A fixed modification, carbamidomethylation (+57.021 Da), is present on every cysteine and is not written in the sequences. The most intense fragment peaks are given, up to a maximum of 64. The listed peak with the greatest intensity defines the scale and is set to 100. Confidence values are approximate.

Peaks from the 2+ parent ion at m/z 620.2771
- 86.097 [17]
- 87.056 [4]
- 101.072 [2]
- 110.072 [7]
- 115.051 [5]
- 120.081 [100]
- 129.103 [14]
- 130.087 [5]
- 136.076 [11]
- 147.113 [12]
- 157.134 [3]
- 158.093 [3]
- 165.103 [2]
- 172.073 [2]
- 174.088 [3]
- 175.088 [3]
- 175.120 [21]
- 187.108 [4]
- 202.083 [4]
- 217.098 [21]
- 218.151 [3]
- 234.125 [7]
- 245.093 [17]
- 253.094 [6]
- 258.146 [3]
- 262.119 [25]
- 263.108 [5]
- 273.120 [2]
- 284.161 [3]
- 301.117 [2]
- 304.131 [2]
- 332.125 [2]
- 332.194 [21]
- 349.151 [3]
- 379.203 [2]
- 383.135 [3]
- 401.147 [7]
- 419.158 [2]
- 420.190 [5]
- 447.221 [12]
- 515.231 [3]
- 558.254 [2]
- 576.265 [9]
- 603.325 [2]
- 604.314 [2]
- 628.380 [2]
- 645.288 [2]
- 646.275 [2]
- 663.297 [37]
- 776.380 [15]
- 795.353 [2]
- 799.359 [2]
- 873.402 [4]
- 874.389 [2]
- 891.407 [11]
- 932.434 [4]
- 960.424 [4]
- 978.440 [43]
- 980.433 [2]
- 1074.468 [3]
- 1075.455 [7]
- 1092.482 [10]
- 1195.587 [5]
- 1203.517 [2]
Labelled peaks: 86.097: Imm-L/I | 87.056: Imm-N | 101.072: Imm-Q | 120.081: Imm-F | 129.103: y1-H2O | 130.087: y1-NH3 | 147.113: y1 | 174.088: int NS-CO | 202.083: int NS | 234.125: a2 | 245.093: b2-NH3 | 258.146: y2-NH3 | 262.119: b2 | 301.117: int DGQ | 332.125: b3-NH3 | 332.194: y3 | 349.151: b3 | 447.221: y4 | 558.254: y5-H2O | 576.265: y5 | 645.288: y6-H2O | 663.297: y6 | 776.380: y7 | 873.402: y8-H2O | 874.389: y8-NH3 | 891.407: y8 | 960.424: y9-H2O | 978.440: y9 | 1074.468: y10-H2O | 1075.455: y10-NH3 | 1092.482: y10
Peptide call: FNSS[Formyl]LSEDGQK
Estimated probability: 90%
Other candidates: nothing close
PTMs: formylation on S4
Monoisotopic mass: 1238.5415 Da
Share of listed intensity explained: 73%
Backbone bonds with an ion: 9 of 10
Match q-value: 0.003
Neutral mass: 1238.540 Da

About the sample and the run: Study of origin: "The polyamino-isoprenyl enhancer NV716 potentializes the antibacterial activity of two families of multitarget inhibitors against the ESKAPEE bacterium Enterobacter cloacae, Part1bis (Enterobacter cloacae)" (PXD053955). organism=Enterobacter cloacae. Conditions of this sample: strain: ATCC 23355; material: cell lysate; extract: streptavidin enrichment of click-labelled proteins. Protease for the digest: trypsin. Instrument | Q Exactive Plus. Fragments with a clear isotope pattern were recalculated as singly charged ions.